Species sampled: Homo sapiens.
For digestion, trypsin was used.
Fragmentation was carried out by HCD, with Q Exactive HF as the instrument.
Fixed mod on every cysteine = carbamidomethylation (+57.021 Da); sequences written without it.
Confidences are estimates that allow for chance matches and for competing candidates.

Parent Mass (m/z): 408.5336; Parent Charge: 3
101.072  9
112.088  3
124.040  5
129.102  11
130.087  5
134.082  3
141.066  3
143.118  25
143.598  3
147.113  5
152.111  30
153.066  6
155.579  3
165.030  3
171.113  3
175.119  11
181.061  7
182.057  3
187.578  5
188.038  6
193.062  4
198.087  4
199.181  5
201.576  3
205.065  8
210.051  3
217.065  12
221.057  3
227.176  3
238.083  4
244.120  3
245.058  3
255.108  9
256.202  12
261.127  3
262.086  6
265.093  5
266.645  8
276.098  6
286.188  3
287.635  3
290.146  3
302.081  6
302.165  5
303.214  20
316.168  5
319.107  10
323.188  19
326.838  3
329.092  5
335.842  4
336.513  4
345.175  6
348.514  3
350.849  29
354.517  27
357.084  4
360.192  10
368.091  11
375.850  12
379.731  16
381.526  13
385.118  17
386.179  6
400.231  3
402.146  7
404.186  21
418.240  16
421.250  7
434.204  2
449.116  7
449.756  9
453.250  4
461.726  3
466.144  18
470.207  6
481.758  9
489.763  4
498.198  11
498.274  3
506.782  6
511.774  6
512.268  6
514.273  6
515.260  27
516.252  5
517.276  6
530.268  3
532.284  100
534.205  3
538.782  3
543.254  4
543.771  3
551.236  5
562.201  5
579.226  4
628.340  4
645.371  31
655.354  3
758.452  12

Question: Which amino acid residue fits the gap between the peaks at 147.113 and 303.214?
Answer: Observed 156.101, residue mass 156.101, matched to arginine (R).

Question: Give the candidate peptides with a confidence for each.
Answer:
1. M(ox)NGM(ox)LLNDRK, confident

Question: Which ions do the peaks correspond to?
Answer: 112.088 [imm R-NH3]; 129.102 [y1-H2O]; 130.087 [y1-NH3]; 143.598 [y2-NH3++]; 147.113 [y1]; 152.111 [y2++]; 198.087 [b2-CH4SO]; 199.181 [internal LL-CO]; 205.065 [internal GM(ox)]; 227.176 [internal LL]; 245.058 [b2-NH3]; 255.108 [b3-CH4SO]; 261.127 [internal M(ox)L]; 262.086 [b2]; 266.645 [y4++]; 286.188 [y2-NH3]; 302.081 [b3-NH3]; 303.214 [y2]; 319.107 [b3]; 323.188 [y5++]; 379.731 [y6++]; 386.179 [internal NDR]; 400.231 [y3-H2O]; 402.146 [b4-CH4SO]; 418.240 [y3]; 421.250 [y7-CH4SO++]; 449.116 [b4-NH3]; 449.756 [y8-CH4SO++]; 453.250 [y7++]; 466.144 [b4]; 481.758 [y8++]; 506.782 [y9-CH4SO++]; 514.273 [y4-H2O]; 515.260 [y4-NH3]; 530.268 [y9-NH3++]; 532.284 [y4]; 538.782 [y9++]; 551.236 [a5]; 562.201 [b5-NH3]; 579.226 [b5]; 628.340 [y5-NH3]; 645.371 [y5]; 758.452 [y6]

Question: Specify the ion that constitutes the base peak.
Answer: m/z 532.284 is assigned as y4, that is, the last 4 residues (NDRK), charge 1+.